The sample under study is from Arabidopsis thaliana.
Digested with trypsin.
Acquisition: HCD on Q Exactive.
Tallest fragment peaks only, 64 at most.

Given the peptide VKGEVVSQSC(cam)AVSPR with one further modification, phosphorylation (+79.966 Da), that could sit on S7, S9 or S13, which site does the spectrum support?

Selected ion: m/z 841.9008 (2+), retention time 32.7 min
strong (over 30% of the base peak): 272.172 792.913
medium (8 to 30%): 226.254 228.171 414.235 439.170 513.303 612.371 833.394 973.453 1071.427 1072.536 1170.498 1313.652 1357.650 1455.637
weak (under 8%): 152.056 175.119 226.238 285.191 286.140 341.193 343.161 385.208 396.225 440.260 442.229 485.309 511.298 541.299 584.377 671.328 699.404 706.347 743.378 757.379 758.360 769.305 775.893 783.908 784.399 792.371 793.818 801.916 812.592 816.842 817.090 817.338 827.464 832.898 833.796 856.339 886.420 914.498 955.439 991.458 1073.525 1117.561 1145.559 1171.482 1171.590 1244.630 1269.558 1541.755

For y(3) at 439.170, b(11) at 1145.559 and b(12) at 1244.630, S13 gives a match and placement on S9 gives none. What is seen for y(3) at 439.170, y(7) at 856.339 and b(12) at 1244.630 fits S13 and does not fit S7. The site is S13: VKGEVVSQSC(cam)AVS(ph)PR.

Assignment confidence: very high
Labelled peaks: y(1) (175.12); b(2) (228.17); y(2) (272.17); b(3) (285.19); internal GEV (286.14); y(3)-H3PO4 (341.19); internal GEVV (385.21); b(4)-H2O (396.23); b(4) (414.24); y(3) (439.17); y(4)-H3PO4 (440.26); a(5) (485.31); y(5)-H3PO4 (511.30); b(5) (513.30); a(6) (584.38); b(6) (612.37); y(6)-H3PO4 (671.33); b(7) (699.40); y(14)-H3PO4^2 (743.38); y(7)-H3PO4 (758.36); y(6) (769.31); y(14)^2 (792.37); precursor-H3PO4^2 (792.91); b(8) (827.46); precursor-H2O^2 (832.90); precursor-NH3^2 (833.39); y(7) (856.34); y(8)-H3PO4 (886.42); b(9) (914.50); y(9)-H3PO4 (973.45); y(9) (1071.43); a(11) (1117.56); b(11) (1145.56); y(10) (1170.50); y(11)-H3PO4 (1171.59); b(12) (1244.63); y(11) (1269.56); b(13)-H3PO4 (1313.65); y(13)-H3PO4 (1357.65); y(13) (1455.64)